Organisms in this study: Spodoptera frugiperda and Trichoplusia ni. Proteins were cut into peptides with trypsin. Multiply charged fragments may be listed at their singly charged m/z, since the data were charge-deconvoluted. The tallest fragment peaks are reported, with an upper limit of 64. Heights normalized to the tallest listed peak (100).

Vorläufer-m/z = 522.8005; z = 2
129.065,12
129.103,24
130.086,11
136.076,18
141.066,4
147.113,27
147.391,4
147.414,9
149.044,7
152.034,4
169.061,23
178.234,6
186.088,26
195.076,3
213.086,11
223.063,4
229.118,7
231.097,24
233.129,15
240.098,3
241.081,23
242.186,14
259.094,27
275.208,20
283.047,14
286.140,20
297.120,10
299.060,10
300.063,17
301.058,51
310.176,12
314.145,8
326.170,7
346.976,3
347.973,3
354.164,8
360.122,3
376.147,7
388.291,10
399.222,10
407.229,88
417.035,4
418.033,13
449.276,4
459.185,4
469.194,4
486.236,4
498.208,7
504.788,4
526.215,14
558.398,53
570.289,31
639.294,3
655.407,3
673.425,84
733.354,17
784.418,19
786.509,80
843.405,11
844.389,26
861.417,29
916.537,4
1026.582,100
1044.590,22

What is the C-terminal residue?
Lysine (K)

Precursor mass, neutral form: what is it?
1043.586 Da, obtained as 2 × (m/z − 1.00728).

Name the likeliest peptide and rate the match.
1) EEIDGLLKK, 99%

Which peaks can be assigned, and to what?
129.103 [y1-H2O] | 130.086 [y1-NH3] | 147.113 [y1] | 231.097 [a2] | 241.081 [b2-H2O] | 259.094 [b2] | 275.208 [y2] | 286.140 [IDG internal] | 354.164 [b3-H2O] | 388.291 [y3] | 399.222 [IDGL internal] | 449.276 [y8-H2O++] | 469.194 [b4-H2O] | 526.215 [b5-H2O] | 558.398 [y5] | 639.294 [b6-H2O] | 673.425 [y6] | 786.509 [y7] | 1044.590 [parent]

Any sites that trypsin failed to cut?
Yes; the enzyme missed 1, after K8.

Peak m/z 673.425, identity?
m/z 673.425: y6, the last 6 residues (DGLLKK), charge 1+.

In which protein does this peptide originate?
Translation elongation factor 2-like (LOC113505410, A0A7E5WSW3, Trichoplusia ni), residues 296 to 304; number of other genes with the same peptide: 1.